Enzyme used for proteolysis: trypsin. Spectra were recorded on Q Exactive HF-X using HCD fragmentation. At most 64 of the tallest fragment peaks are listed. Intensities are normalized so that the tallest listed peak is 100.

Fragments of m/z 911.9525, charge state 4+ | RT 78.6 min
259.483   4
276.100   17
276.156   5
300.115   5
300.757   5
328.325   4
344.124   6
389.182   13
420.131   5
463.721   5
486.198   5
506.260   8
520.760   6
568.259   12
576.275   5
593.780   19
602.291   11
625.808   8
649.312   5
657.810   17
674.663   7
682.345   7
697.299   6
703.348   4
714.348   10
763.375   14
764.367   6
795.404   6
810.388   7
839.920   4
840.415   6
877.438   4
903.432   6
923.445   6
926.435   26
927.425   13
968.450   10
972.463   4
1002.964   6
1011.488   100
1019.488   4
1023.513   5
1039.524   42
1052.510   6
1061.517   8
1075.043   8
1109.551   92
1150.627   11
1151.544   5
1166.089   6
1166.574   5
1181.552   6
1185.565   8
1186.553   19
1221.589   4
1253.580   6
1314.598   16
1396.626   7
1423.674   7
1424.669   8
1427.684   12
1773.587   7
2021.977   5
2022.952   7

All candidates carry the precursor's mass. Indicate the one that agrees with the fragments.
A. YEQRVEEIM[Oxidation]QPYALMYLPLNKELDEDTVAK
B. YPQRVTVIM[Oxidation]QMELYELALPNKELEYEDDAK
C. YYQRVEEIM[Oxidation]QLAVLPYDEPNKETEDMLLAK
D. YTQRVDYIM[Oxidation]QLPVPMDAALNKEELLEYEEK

D
Ion matches (b and y): 3 for A, 3 for B, 1 for C and 24 for D.

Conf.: 0.99
Peaks accounted for:
mz,ion
1011.488,y17++
1109.551,y19++
1039.524,b8
926.435,b7
593.780,b9++
1186.553,b9
657.810,b10++
276.100,internal M[Oxidation]Q
1314.598,b10
763.375,b6
389.182,internal IM[Oxidation]Q
1427.684,b11
568.259,y4
714.348,b11++
1424.669,y11 13C
1423.674,y11
674.663,y17+++
810.388,y6
1166.089,y20++
697.299,y5
795.404,y13-H2O++
840.415,y14++ 13C
344.124,internal PMD
1002.964,y17-NH3++
1181.552,y9
1052.510,y8
2021.977,y17
276.156,y2
463.721,b7++
486.198,internal PMDAA
1019.488,b17++
1221.589,y21-NH3++
703.348,y11-H2O++
839.920,y14++